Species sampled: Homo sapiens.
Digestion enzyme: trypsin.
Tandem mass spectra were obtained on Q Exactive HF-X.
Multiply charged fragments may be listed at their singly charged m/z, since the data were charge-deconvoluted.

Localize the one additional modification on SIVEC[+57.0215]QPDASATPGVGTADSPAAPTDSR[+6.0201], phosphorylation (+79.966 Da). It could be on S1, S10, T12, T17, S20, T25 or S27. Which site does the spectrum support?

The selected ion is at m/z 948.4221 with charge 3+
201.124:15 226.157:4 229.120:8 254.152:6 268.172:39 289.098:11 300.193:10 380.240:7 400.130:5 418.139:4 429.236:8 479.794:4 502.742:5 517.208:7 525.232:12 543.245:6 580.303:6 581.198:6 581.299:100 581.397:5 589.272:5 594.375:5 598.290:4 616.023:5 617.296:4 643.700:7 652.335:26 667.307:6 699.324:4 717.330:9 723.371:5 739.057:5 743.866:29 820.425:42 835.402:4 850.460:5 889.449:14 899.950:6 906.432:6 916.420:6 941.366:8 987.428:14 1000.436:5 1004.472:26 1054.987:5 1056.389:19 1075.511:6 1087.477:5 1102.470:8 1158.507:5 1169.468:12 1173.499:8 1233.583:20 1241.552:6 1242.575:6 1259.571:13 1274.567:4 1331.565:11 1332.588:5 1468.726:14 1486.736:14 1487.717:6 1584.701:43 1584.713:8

So it is S20: SIVEC[+57.0215]QPDASATPGVGTADS[+79.9663]PAAPTDSR[+6.0201]. The assignment to S20 agrees with y(9) at 987.428, y(10) at 1102.470 and y(11) at 1173.499, while the assignment to T17 does not. S20 fits y(5) at 581.299, y(6) at 652.335 and y(8) at 820.425; the alternative, T25, fails to. Supporting ion data: y(2) at 268.172, y(5) at 581.299 and y(8) at 820.425. Fit: S20, not S27.

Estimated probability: 99%
Interpreted peaks: y(5) = 581.30; y(16) = 1584.70; y(8) = 820.43; y(2) = 268.17; y(16)-H3PO4^2 = 743.87; y(10)-H3PO4 = 1004.47; y(6) = 652.34; y(13)-H3PO4 = 1233.58; b(2) = 201.12; y(9)-H3PO4 = 889.45; y(9) = 987.43; y(16)-H3PO4 = 1486.74; b(12) = 1259.57; y(13) = 1331.57; internal-C[+57.0215]Q = 289.10; b(3) = 300.19; b(6) = 717.33; y(11) = 1173.50; y(10) = 1102.47; internal-VE = 229.12; b(4) = 429.24; internal-VEC[+57.0215]Q = 517.21; internal-PGV = 254.15; y(11)-H3PO4 = 1075.51; internal-PDASAT = 543.25; b(12)-H2O = 1241.55; b(9) = 1000.44; y(10)-H3PO4^2 = 502.74; b(11) = 1158.51; b(5) = 589.27; y(7) = 723.37; b(10) = 1087.48; internal-EC[+57.0215]Q-H2O = 400.13; b(6)-H2O = 699.32; y(13)-H3PO4^2 = 617.30; internal-EC[+57.0215]Q = 418.14